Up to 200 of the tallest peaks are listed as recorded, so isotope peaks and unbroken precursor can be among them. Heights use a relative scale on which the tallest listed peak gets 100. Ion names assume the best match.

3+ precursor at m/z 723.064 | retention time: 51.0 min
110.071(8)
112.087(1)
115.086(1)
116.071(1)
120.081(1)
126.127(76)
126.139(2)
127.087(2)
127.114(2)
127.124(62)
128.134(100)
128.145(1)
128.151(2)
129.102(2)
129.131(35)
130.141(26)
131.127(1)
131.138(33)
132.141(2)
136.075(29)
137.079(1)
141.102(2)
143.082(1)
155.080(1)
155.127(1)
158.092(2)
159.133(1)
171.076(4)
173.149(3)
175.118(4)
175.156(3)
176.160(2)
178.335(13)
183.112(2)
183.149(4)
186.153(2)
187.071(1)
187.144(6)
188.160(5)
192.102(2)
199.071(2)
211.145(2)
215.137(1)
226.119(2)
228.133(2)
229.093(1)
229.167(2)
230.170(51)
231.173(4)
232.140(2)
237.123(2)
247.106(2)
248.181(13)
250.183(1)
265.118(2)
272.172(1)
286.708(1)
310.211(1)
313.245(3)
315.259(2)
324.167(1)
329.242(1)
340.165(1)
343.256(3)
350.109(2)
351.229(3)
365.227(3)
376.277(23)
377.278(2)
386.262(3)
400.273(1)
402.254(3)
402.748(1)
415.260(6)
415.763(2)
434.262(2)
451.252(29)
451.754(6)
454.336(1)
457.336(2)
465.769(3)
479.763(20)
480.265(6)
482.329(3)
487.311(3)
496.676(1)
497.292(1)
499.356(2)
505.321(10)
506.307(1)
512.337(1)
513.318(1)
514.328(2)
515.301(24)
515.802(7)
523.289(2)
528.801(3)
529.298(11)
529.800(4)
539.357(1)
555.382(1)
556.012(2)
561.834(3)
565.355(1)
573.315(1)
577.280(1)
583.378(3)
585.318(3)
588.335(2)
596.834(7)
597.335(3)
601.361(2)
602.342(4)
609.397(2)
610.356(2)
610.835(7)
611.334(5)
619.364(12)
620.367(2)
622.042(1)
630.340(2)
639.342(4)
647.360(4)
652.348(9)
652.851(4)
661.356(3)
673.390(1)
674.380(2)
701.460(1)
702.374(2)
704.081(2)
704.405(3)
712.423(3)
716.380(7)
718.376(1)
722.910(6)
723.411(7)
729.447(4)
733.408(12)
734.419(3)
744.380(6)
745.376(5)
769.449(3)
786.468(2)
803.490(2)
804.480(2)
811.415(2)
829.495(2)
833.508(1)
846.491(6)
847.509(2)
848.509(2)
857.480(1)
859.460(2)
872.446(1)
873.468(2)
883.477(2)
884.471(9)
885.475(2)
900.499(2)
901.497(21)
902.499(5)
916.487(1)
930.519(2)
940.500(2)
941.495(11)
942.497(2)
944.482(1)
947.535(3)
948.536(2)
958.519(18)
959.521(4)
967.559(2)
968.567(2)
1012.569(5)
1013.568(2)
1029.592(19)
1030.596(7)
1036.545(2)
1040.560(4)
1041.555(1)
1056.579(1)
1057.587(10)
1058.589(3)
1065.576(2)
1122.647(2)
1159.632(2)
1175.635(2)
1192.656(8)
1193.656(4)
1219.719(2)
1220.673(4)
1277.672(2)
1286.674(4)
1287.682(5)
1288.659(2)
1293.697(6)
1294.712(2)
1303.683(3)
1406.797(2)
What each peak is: y1 = 376.277; y2 = 505.321; y3 = 619.364; y4 = 733.408; y5 = 846.491; y6 = 947.535; b1 = 343.256; b2 = 499.356; b2²⁺ = 250.183; b4 = 729.447; b4²⁺ = 365.227; b5 = 786.468; b6 = 901.497; b6²⁺ = 451.252; b7 = 958.519; b7²⁺ = 479.763; b8 = 1057.587; b8²⁺ = 529.298; b9²⁺ = 610.835; b10²⁺ = 661.356; y2-H2O = 487.311; y3-NH3 = 602.342; y4-NH3 = 716.380; y6-NH3 = 930.519; y8-NH3 = 1192.656; b2-NH3 = 482.329; b3-NH3 = 583.378; b4-NH3 = 712.423; b5-NH3 = 769.449; b6-NH3 = 884.471; b7-H2O = 940.500; b7-NH3 = 941.495; b8-NH3 = 1040.560; b10-H2O = 1303.683; b10-H2O²⁺ = 652.348; a1 = 315.259; a8 = 1029.592; internal EG = 187.071; internal LN = 228.133; internal NN = 229.093; internal YT-CO = 237.123; internal YT = 265.118; imm. R-NH3 = 112.087; imm. Y = 136.075; tag ion = 230.170; reporter = 126.127; reporter = 127.124; reporter = 128.134; reporter = 129.131; reporter = 130.141; reporter = 131.138; reporter 13C = 132.141; imm. Y 13C = 137.079; tag ion 13C = 231.173; y1 13C = 377.278; b6²⁺ 13C = 451.754; b7²⁺ 13C = 480.265; b8²⁺ 13C = 529.800; b9²⁺ 13C = 611.334; y3 13C = 620.367; b10-H2O²⁺ 13C = 652.851; b6-NH3 13C = 885.475; b6 13C = 902.499; b7-NH3 13C = 942.497; y6 13C = 948.536; b7 13C = 959.521; a8 13C = 1030.596; b8-NH3 13C = 1041.555; b8 13C = 1058.589; y8-NH3 13C = 1193.656
Leading candidate: [TMT6plex]-LRTEGDGVYTLNNEK[TMT6plex]
Match confidence: 99%
PTMs: a TMT 6/10/11-plex tag on the N-terminus and a TMT 6/10/11-plex tag on K15; Chemical formula: C88[13C]8H157N23[15N]2O31; Backbone bonds with an ion: 13 of 14; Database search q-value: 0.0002

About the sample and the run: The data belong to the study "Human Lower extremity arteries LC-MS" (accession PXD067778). Sample origin: Homo sapiens. Experimental condition: material: lower extremity artery. Protease for the digest: trypsin. Note that the data were acquired on TripleTOF 5600 with HCD fragmentation.